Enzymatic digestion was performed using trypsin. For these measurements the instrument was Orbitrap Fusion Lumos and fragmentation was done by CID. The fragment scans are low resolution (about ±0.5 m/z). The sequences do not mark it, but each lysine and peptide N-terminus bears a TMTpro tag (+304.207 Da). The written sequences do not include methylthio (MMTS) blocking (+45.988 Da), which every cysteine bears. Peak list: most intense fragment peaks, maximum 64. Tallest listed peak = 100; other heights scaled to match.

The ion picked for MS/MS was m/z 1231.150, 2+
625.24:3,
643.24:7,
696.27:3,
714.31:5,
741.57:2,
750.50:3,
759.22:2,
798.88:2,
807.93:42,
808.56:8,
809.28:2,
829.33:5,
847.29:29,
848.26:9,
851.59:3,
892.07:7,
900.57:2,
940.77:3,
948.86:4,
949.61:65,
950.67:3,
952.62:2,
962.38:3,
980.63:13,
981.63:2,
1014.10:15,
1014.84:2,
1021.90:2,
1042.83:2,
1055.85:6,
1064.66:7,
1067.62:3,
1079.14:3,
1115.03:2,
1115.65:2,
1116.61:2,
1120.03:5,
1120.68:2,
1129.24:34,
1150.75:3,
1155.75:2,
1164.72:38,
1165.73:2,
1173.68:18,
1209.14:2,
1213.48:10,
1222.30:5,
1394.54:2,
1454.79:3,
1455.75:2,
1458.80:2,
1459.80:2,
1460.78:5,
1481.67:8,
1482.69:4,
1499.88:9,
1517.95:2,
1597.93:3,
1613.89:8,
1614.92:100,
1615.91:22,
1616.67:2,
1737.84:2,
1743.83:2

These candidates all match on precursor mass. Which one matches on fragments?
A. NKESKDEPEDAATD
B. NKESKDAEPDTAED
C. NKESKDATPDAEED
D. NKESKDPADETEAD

Answer: D
Matched b and y ions per candidate: 14 for A, 14 for B, 12 for C and 18 for D.

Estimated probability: 0.99
Peaks accounted for: 829.33 = y8-H2O, 847.29 = y8, 848.26 = y8 isotope, 851.59 = b2, 949.61 = b9++, 952.62 = a3, 962.38 = y9, 980.63 = b3, 981.63 = b3 isotope, 1014.10 = b10++, 1067.62 = b4, 1129.24 = b12++, 1164.72 = b13++, 1222.30 = p-H2O++, 1481.67 = y11, 1482.69 = y11 isotope, 1499.88 = b5, 1597.93 = b6-NH3, 1614.92 = b6, 1615.91 = b6 isotope